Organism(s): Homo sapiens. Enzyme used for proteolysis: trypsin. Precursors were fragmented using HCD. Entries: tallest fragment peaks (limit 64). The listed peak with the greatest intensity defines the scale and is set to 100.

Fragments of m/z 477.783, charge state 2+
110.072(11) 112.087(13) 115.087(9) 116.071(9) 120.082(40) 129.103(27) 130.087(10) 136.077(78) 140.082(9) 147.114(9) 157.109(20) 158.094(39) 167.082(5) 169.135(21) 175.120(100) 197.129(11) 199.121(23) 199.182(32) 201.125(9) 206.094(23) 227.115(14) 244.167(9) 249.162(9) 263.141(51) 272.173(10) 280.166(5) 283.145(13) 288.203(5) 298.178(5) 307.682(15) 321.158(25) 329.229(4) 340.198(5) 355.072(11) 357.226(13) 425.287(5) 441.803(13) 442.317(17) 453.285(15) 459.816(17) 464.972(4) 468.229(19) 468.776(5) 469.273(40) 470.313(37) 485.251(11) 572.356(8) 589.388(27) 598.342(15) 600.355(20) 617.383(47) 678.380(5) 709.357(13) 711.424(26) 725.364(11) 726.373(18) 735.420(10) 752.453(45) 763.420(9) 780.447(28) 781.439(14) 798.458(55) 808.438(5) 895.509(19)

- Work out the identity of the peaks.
  175.120 y1; 136.077 imm Y; 798.458 y6; 617.383 b5; 752.453 a6; 120.082 imm F; 469.273 p-17^2+; 158.094 y1-17; 470.313 b4; 780.447 b6; 589.388 a5; 711.424 y5; 321.158 y2-17; 157.109 y1-18; 600.355 b5-17; 468.229 y3-17; 442.317 a4; 598.342 y4; 453.285 b4-17; 227.115 b2-17; 781.439 y6-17; 112.087 imm R-17; 357.226 b3; 485.251 y3; 201.125 internal-SL; 763.420 b6-17; 340.198 b3-17; 468.776 p-18^2+; 329.229 a3

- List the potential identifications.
  1) RSLIFYR (confidence 0.99)

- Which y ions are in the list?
  y1, y3, y4, y5 and y6.

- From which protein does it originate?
  Pleckstrin homology domain-containing family J member 1 (PLEKHJ1, Q9NW61), residues 113 to 119.

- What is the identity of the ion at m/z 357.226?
  The m/z 357.226 peak is b3, meaning the first 3 residues (RSL), charge 1+.